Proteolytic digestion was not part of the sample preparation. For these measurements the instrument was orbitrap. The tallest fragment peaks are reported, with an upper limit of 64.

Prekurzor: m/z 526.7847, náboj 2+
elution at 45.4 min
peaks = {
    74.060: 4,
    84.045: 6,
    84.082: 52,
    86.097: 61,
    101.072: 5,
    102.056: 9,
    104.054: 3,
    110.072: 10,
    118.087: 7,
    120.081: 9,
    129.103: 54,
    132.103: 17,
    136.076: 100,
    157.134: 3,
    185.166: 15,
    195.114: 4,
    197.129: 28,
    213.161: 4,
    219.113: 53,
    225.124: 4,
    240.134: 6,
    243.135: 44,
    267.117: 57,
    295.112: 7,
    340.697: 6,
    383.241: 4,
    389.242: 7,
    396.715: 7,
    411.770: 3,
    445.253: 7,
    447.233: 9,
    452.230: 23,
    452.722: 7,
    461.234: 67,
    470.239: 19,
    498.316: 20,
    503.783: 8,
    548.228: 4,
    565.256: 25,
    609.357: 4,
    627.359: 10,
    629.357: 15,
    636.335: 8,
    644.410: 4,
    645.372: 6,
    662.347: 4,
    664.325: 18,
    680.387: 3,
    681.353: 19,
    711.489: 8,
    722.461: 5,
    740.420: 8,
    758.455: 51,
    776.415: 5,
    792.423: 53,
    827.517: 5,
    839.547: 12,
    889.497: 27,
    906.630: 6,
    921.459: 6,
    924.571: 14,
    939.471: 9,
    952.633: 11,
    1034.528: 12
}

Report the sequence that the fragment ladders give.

For the precursor at m/z 526.7847 in charge state 2+, the neutral mass is 1051.555 Da.

Starting from water plus a proton (19.018), the y series reads from the C-terminus:
y1 132.103: +113.085 = L/I
y3 389.242: +257.139 = a mass that would fit E + K, or R + T
y5 644.410: +255.168 = a mass that would fit R + V
y6 758.455: +114.045 = N
y7 889.497: +131.042 = M
MH+ - last y ion: 163.07 = Y

For the b series, read from the N-terminus and start from a proton (1.007):
b2 295.112: +294.105 = a mass that would fit F + M(+15.99), or M + Y
b4 565.256: +270.144 = a mass that would fit N + R
b5 664.325: +99.069 = V
b6 792.423: +128.098 = K
b7 921.459: +129.036 = E
Taking water and the last b ion from MH+ leaves 113.09 = L/I

b 565.256 plus y 644.410 differs from the neutral mass plus two protons by 156.10 = R

The match is YMNRVKEI (calculated mass 1051.548 Da). The masses do not tell L from I, so that choice is not read from the ladders.

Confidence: 0.99
Labelled peaks:
ion	m/z
y1 +I	132.103
y3 +KE	389.242
y5 +RV	644.410
y6 +N	758.455
y7 +M	889.497
y7(2+)	445.253
b2 +YM	295.112
b4 +NR	565.256
b5 +V	664.325
b6 +K	792.423
b6(2+)	396.715
b7 +E	921.459
b7(2+)	461.234
y2-H2O	243.135
b4-NH3	548.228
b7-H2O(2+)	452.230
b7-NH3(2+)	452.722
a2	267.117
a5	636.335
NRVK internal	498.316
immonium E-H2O	84.045
immonium K-NH3	84.082
immonium L/I	86.097
immonium E	102.056
immonium M	104.054
immonium Y	136.076